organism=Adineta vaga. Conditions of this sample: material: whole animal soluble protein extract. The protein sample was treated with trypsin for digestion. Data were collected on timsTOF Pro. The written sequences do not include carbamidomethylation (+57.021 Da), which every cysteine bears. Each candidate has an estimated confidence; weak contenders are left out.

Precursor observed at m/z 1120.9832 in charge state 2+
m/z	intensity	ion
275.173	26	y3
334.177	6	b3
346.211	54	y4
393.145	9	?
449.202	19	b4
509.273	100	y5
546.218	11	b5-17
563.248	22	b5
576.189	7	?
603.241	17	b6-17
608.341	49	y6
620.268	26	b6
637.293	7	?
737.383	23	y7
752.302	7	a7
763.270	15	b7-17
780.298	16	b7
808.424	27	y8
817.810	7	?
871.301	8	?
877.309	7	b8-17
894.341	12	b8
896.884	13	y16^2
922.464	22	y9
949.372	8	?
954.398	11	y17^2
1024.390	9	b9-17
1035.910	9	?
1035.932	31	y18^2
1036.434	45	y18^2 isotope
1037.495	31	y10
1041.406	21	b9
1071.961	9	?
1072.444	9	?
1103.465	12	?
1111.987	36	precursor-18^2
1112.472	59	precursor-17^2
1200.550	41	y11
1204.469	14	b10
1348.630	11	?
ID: VAYDNGCNFYDNAEVYAAGK, 0.99
Mods: only the fixed ones; Chemical formula: C98H137N25O34S; Precursor mass error: +1.7 ppm; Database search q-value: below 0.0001; Stretches of unproven order: V1-A2, A18-K20